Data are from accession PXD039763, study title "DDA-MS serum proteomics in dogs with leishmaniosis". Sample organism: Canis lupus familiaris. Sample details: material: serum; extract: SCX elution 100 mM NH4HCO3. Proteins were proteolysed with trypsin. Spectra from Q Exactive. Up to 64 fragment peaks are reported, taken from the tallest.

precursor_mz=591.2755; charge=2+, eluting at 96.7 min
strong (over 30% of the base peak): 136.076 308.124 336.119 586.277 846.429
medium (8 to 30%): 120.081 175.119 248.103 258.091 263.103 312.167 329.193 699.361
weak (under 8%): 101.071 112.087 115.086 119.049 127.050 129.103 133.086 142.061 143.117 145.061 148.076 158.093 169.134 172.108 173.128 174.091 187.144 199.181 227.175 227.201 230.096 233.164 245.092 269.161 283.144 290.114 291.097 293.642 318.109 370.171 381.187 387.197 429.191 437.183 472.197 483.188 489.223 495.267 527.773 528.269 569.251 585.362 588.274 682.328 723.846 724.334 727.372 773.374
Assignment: [Carbamidomethyl]-DYFIPC[Carbamidomethyl]PGR
Reliability: tentative
Lower-ranked matches: D[Carbamidomethyl]YFIPC[Carbamidomethyl]PGR (doubtful)
Too few site-determining ions to place the modification firmly.
Neutral mass: 1180.536 Da
Peak labels (best match): 112.087 = Imm-R-NH3, 120.081 = Imm-F, 136.076 = Imm-Y, 145.061 = a1, 158.093 = y1-NH3, 175.119 = y1, 230.096 = int(PC[Carbamidomethyl]-CO), 258.091 = int(PC[Carbamidomethyl]), 293.642 = y5++, 308.124 = a2, 312.167 = y3-NH3, 318.109 = b2-H2O, 329.193 = y3, 336.119 = b2, 472.197 = y4-NH3, 483.188 = b3, 489.223 = y4, 569.251 = y5-NH3, 586.277 = y5, 682.328 = y6-NH3, 699.361 = y6, 846.429 = y7